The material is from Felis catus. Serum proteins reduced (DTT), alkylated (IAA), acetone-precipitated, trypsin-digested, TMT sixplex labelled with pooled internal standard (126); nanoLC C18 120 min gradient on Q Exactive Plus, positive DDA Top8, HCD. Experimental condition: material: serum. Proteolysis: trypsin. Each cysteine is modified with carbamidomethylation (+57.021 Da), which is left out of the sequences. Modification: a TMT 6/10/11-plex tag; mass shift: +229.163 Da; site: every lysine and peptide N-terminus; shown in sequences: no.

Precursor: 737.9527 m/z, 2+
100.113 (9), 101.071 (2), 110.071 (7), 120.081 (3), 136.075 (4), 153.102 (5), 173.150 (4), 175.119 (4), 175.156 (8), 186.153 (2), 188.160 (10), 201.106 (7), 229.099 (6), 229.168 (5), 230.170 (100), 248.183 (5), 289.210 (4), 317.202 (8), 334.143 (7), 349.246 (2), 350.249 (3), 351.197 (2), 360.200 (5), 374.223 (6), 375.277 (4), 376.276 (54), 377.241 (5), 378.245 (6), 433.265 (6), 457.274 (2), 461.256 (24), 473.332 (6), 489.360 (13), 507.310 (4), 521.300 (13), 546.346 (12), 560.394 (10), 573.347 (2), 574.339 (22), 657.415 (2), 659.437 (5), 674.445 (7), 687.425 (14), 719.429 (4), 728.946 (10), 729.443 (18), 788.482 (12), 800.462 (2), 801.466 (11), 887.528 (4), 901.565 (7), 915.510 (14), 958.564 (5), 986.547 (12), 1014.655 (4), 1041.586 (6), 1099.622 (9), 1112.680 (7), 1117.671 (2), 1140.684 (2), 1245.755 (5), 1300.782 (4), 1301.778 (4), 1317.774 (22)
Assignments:
376.276	y1 +K
489.360	y2 +I
560.394	y3 +A
674.445	y4 +N
788.482	y5 +N
901.565	y6 +L
1014.655	y7 +L
317.202	b1 +S
374.223	b2 +G
461.256	b3 +S
574.339	b4 +L
687.425	b5 +L
801.466	b6 +N
915.510	b7 +N
986.547	b8 +A
1099.622	b9 +I
657.415	y4-NH3
1140.684	y9-H2O
289.210	a1
433.265	a3
546.346	a4
728.946	precursor-H2O²⁺
729.443	precursor-NH3²⁺
230.170	intact tag
Likeliest peptide: SGSLLNNAIK, 0.99
Formula: C59[13C]8H117N15[15N]2O19; Calculated monoisotopic mass: 1473.8921 Da